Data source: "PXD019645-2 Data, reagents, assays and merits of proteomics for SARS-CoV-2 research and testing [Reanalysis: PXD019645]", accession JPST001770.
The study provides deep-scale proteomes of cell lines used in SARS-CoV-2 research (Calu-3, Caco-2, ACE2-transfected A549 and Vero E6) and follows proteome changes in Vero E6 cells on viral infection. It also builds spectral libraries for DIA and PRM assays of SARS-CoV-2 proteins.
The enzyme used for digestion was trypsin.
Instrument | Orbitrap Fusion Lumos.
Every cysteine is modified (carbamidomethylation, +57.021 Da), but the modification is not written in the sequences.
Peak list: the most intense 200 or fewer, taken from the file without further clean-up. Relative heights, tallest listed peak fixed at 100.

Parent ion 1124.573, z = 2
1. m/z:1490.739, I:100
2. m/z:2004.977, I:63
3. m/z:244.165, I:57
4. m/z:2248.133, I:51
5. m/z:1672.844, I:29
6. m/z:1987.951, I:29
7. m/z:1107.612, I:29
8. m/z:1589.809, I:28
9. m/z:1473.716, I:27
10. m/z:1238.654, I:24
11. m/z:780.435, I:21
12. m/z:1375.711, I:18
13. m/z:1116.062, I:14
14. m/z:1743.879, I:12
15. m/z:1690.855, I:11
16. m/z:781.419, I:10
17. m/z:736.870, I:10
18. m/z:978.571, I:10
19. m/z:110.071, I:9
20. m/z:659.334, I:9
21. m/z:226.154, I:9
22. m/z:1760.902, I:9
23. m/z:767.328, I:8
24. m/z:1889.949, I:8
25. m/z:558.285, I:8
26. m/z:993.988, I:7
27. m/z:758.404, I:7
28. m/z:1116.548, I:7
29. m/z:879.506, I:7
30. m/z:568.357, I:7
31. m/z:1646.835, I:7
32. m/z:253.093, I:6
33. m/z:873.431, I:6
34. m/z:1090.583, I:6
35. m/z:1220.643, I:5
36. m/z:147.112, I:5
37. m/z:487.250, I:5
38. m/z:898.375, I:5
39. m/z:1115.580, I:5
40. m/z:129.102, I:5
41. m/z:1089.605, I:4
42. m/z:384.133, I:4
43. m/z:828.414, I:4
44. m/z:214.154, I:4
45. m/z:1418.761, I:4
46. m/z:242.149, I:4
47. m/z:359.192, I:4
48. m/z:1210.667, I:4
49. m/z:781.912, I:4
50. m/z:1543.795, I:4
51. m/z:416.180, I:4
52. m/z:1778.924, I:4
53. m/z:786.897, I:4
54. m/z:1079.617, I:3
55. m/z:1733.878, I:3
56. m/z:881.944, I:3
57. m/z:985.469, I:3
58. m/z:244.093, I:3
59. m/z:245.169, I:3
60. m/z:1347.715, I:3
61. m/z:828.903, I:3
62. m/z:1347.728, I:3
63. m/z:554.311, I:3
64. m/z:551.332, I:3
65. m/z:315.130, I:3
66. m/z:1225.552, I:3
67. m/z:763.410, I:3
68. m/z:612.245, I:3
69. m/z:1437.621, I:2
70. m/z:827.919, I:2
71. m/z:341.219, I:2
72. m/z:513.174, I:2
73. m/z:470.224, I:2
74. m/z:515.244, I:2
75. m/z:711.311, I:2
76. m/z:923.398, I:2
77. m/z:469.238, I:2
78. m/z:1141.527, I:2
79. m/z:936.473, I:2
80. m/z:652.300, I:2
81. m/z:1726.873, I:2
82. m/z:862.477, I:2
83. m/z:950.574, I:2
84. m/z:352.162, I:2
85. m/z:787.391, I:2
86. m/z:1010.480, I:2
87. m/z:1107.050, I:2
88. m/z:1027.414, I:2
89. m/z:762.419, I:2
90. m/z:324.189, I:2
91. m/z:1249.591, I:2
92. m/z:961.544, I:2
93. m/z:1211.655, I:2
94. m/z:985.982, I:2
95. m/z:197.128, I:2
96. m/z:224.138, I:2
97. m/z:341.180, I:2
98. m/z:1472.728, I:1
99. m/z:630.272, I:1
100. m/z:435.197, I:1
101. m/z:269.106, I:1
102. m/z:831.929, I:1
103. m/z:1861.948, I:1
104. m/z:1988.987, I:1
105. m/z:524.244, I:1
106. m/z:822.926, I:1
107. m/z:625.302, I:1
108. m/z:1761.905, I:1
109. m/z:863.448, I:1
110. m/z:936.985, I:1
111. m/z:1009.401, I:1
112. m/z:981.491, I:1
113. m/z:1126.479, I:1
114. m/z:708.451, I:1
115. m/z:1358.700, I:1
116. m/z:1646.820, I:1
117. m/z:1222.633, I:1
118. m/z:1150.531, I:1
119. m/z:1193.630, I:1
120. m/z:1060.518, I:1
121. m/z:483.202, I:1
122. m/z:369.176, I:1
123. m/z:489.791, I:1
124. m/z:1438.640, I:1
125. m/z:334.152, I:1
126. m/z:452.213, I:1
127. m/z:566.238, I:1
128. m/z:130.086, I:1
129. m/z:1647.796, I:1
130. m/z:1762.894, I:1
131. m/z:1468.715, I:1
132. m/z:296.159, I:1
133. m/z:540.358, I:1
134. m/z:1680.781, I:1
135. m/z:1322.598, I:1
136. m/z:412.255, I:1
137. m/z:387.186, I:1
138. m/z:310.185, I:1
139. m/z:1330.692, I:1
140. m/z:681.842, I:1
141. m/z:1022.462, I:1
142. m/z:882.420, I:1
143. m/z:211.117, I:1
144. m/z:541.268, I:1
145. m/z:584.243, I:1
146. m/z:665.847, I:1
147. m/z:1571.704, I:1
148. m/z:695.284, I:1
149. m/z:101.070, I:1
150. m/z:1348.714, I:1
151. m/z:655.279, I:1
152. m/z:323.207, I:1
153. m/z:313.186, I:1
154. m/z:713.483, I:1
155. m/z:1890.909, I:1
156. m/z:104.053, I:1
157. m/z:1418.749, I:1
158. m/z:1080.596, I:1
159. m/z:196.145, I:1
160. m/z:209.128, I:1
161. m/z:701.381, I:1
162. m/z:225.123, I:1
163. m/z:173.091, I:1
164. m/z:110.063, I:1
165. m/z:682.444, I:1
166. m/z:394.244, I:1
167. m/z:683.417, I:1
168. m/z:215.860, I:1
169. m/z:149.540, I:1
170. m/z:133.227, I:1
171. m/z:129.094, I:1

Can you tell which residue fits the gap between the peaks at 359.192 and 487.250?
Here the gap is 128.058, a match for glutamine (Q) with its residue mass of 128.059.

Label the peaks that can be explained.
147.11 y1 +K | 244.17 y2 +P | 359.19 y3 +D | 487.25 y4 +Q | 558.29 y5 +A | 659.33 y6 +T | 758.40 y7 +V | 873.43 y8 +D | 1010.48 y9 +H | 1141.53 y10 +M | 1468.72 y13 +VVE | 1680.78 y15 +PD | 242.15 b2 +QL | 341.22 b3 +V | 412.26 b4 +A | 568.36 b5 +R | 780.44 b7 +PD | 879.51 b8 +V | 978.57 b9 +V | 1107.61 b10 +E | 554.31 b10++ | 1238.65 b11 +M | 1375.71 b12 +H | 1490.74 b13 +D | 1589.81 b14 +V | 1690.86 b15 +T | 1889.95 b17 +AQ | 2004.98 b18 +D | 129.10 y1-H2O | 130.09 y1-NH3 | 226.15 y2-H2O | 341.18 y3-H2O | 469.24 y4-H2O | 470.22 y4-NH3 | 1890.91 y17-NH3 | 1988.99 y18-H2O | 224.14 b2-H2O | 225.12 b2-NH3 | 323.21 b3-H2O | 324.19 b3-NH3 | 394.24 b4-H2O | 551.33 b5-NH3 | 762.42 b7-H2O | 763.41 b7-NH3 | 862.48 b8-NH3 | 961.54 b9-NH3 | 1089.61 b10-H2O | 1090.58 b10-NH3 | 1220.64 b11-H2O | 1472.73 b13-H2O | 1473.72 b13-NH3 | 736.87 b13-H2O++ | 786.90 b14-NH3++ | 1672.84 b15-H2O | 1743.88 b16-H2O | 936.47 b17-H2O++ | 1987.95 b18-NH3 | 993.99 b18-H2O++ | 101.07 a1 | 214.15 a2 | 540.36 a5 | 950.57 a9 | 1079.62 a10 | 1210.67 a11 | 1347.72 a12 | 1861.95 a17 | 1116.06 precursor-NH3++ | 2248.13 precursor | 173.09 int TA | 244.09 int QD | 253.09 int HD | 269.11 int MH | 315.13 int AQD | 352.16 int HDV | 384.13 int MHD | 387.19 int DVTA | 416.18 int TAQD | 483.20 int MHDV | 513.17 int EMHD | 104.05 M immonium | 110.07 H immonium | 245.17 y2 M+1 | 1348.71 a12 M+1

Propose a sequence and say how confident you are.
#1 QLVARPDVVEMHDVTAQDPK (99%)

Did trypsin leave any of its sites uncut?
No site was missed.

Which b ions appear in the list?
b2, b3, b4, b5, b7, b8, b9, b10, b11, b12, b13, b14, b15, b17 and b18.

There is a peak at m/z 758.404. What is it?
m/z 758.404 is y7: the last 7 residues (VTAQDPK), charge 1+.